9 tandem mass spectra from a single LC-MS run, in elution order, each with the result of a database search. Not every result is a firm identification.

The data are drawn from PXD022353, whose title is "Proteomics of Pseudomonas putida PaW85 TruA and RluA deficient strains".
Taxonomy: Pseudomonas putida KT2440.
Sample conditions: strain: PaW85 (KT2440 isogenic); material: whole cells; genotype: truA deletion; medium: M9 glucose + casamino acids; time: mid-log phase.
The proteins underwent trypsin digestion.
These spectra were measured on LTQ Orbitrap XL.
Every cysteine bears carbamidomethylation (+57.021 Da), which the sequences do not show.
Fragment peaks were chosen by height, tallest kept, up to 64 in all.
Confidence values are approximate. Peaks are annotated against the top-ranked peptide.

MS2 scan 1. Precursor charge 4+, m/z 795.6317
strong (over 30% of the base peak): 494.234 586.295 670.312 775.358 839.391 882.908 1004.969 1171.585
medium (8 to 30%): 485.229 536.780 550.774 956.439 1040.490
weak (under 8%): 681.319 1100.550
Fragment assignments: y14^2 681.319 | y16^2 +ST 775.358 | y18^2 +GA 839.391 | y19^2 +S 882.908 | y20^2 +F 956.439 | y21^2 +P 1004.969 | y21^3 670.312 | y22^2 +A 1040.490 | b9^2 494.234 | b10 +I 1100.550 | b10^2 550.774 | b11 +A 1171.585 | b11^2 586.295 | b9-H2O^2 485.229
Rank 1: VETHNHPTAIAPFSGASTGSGGEIRDEGATGR (90%)
Error: -1.6 ppm
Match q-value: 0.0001
Species: Pseudomonas putida

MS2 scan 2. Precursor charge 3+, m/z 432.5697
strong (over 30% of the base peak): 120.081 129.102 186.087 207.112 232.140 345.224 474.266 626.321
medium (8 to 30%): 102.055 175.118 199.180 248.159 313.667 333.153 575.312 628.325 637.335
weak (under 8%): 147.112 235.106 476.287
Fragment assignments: y1 +R 175.118 | y2 +G 232.140 | y3 +I 345.224 | y4 +E 474.266 | y5 +T 575.312 | b4 476.287 | int(SF-CO) 207.112 | int(SF) 235.106 | immonium E 102.055 | immonium F 120.081
Rank 1: KLSFTGSTEIGR (98%)
Error: -0.7 ppm
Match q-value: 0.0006
Species: Pseudomonas putida

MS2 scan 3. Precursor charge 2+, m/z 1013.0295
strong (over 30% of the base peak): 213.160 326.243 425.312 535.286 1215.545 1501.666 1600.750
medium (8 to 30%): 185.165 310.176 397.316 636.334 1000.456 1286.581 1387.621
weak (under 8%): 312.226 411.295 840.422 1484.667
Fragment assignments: y2 +YK 310.176 | y4 +PQ 535.286 | y5 +T 636.334 | y7 +GF 840.422 | y8 +C 1000.456 | y10 +SQ 1215.545 | y11 +A 1286.581 | y12 +T 1387.621 | y13 +N 1501.666 | y14 +V 1600.750 | b2 +VL 213.160 | b3 +L 326.243 | b4 +V 425.312 | a2 185.165 | a4 397.316 | int(LVV) 312.226
Rank 1: VLLVVNTASQCGFTPQYK (99%)
Error: +2.1 ppm
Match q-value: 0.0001
Species: Pseudomonas putida

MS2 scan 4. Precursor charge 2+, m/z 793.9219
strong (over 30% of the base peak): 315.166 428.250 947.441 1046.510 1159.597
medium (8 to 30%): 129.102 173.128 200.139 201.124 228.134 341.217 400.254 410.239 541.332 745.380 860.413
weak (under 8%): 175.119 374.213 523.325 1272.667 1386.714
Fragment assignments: y1 +R 175.119 | y3 +AQ 374.213 | y6 +EEL 745.380 | y7 +D 860.413 | y8 +S 947.441 | y9 +V 1046.510 | y10 +L 1159.597 | y11 +L 1272.667 | y12 +N 1386.714 | b2 +SI 201.124 | b3 +N 315.166 | b4 +L 428.250 | b5 +L 541.332 | b4-H2O 410.239 | b5-H2O 523.325 | a2 173.128 | a4 400.254 | int(IN-CO) 200.139 | int(IN) 228.134 | int(INL) 341.217
Rank 1: SINLLVSDEELAQR (99%)
Error: -1.2 ppm
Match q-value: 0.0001
Species: Pseudomonas putida

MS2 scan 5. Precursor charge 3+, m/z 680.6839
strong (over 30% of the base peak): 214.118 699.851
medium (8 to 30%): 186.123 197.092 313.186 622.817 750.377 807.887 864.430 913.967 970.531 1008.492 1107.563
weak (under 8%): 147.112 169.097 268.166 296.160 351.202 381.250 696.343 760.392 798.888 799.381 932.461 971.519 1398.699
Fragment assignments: y8 1008.492 | y9 +V 1107.563 | y10^2 +H 622.817 | y12 +PG 1398.699 | y12^2 699.851 | y13^2 +T 750.377 | y14^2 +D 807.887 | y15^2 +I 864.430 | y16^2 +V 913.967 | b2 +VN 214.118 | b3 +V 313.186 | y14-H2O^2 798.888 | y14-NH3^2 799.381 | b2-NH3 197.092 | b3-NH3 296.160 | a2 186.123
Rank 1: VNVIDTPGHVDFTIEVER (90%)
Error: -1.2 ppm
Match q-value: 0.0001
Species: Pseudomonas putida

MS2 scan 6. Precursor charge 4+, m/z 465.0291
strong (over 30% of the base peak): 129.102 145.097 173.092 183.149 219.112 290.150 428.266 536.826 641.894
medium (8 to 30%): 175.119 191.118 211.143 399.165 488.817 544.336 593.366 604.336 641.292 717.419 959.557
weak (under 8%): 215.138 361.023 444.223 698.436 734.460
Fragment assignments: y1 +R 175.119 | y5 604.336 | y6 +I 717.419 | y8 +NK 959.557 | y9^2 +L 536.826 | y10^2 +I 593.366 | y11^2 +P 641.894 | y11^3 428.266 | y12^2 +L 698.436 | b2 +TA 173.092 | b5-H2O 444.223 | a2 145.097 | int(LP-CO) 183.149 | int(AF-CO) 191.118 | int(LP) 211.143 | int(AF) 219.112 | int(AAF) 290.150
Rank 1: TAAFALPILNKIDVSKR (99%)
Error: -0.6 ppm
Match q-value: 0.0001
Species: Pseudomonas putida

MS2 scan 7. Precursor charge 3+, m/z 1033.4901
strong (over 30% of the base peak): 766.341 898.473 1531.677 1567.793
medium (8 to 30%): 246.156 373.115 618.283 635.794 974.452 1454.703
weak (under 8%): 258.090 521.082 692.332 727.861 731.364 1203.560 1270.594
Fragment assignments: y2 +AR 246.156 | y6 618.283 | y7 +L 731.364 | y9 +NE 974.452 | y11 +TQ 1203.560 | y14 +PCA 1531.677 | y14^2 766.341 | b8 898.473 | b11 +PCD 1270.594 | b11^2 635.794 | b12^2 +I 692.332 | b13 +A 1454.703 | b13^2 727.861 | b14 +L 1567.793 | int(PC) 258.090 | int(PCD) 373.115
Rank 1: KGQTPWSLPCDIALPCATQNELGAEDAR (90%)
Error: -3.6 ppm
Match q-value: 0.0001
Species: Pseudomonas putida

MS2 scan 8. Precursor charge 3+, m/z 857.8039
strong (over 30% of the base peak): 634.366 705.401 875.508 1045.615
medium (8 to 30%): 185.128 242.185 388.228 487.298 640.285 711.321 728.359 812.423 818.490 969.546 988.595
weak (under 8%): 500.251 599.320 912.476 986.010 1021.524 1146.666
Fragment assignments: y4 388.228 | y5 +V 487.298 | y6 +F 634.366 | y7 +A 705.401 | y8 +L 818.490 | y9 +G 875.508 | y10 +I 988.595 | y11 +G 1045.615 | y12 +T 1146.666 | b2 +LK 242.185 | b9 969.546 | int(LA) 185.128 | int(PGMTI) 500.251 | int(PGMTIV) 599.320
Rank 1: LKPGMTIVEPTSGNTGIGLAFVAAAR (45%); else LKPGMTLVEPTSGNTGIGLAFVAAAR (45%)

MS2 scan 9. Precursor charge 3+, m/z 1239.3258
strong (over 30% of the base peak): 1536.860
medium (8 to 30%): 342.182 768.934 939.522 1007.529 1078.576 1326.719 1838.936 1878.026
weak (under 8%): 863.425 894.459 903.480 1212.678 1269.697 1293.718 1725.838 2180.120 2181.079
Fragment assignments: y9 903.480 | y12 +PVI 1212.678 | y13 +G 1269.697 | y14 +G 1326.719 | y16 +PL 1536.860 | y16^2 768.934 | y19 +PML 1878.026 | y19^2 939.522 | b7 894.459 | b8 +L 1007.529 | b9 +A 1078.576 | b16 1725.838 | b16^2 863.425 | b17 +L 1838.936 | b20 +PML 2180.120 | int(LPM) 342.182
Rank 1: IQCEHLLLATGSSSVELPMLPLGGPVISSTEALAPK (90%)
Error: -0.6 ppm
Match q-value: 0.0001